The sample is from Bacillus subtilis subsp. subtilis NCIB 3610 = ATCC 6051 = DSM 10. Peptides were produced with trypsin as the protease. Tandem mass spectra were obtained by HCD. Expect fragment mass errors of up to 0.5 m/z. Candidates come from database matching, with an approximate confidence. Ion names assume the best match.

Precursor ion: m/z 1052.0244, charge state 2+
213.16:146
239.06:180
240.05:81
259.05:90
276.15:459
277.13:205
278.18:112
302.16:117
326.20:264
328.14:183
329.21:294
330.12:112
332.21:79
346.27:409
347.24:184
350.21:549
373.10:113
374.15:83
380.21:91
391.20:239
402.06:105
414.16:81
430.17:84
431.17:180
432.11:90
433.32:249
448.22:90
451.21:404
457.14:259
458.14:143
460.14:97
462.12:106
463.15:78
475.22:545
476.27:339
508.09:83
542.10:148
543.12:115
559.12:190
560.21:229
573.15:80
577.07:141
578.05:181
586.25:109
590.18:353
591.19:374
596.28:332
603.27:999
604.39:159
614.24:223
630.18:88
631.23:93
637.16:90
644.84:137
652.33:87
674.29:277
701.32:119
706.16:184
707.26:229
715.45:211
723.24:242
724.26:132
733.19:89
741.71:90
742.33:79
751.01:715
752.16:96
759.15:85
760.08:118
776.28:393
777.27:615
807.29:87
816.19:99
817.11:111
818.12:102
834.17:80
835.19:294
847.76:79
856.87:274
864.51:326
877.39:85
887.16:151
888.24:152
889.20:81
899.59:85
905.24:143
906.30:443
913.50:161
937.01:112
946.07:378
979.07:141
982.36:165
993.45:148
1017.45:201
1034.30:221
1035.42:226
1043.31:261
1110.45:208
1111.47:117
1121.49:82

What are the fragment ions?
603.27 y5, 751.01 b15^2, 350.21 b3, 451.21 b4, 946.07 y18^2, 596.28 b5-18, 864.51 b7, 674.29 y6, 391.20 y3, 1035.42 y11-18, 614.24 b5, 1110.45 y12, 982.36 y10, 604.39 y5 M+1, 993.45 b8, 213.16 b2, 1111.47 y12 M+1, 586.25 a5 or y5-17, 877.39 y17^2, 1121.49 b10, 332.21 b3-18

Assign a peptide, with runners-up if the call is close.
VIHTYHIEGAGGGHAPDIMK (prob. 0.99)

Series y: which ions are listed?
y3, y5, y6, y10, y12, y17 and y18.

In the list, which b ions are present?
b2, b3, b4, b5, b7, b8, b10 and b15.

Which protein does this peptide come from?
Urease subunit alpha (ureC, P77837), residues 270 to 289.

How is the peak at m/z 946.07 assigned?
The ion y18^2 gives the peak at m/z 946.07; it corresponds to the last 18 residues (HTYHIEGAGGGHAPDIMK), charge 2+.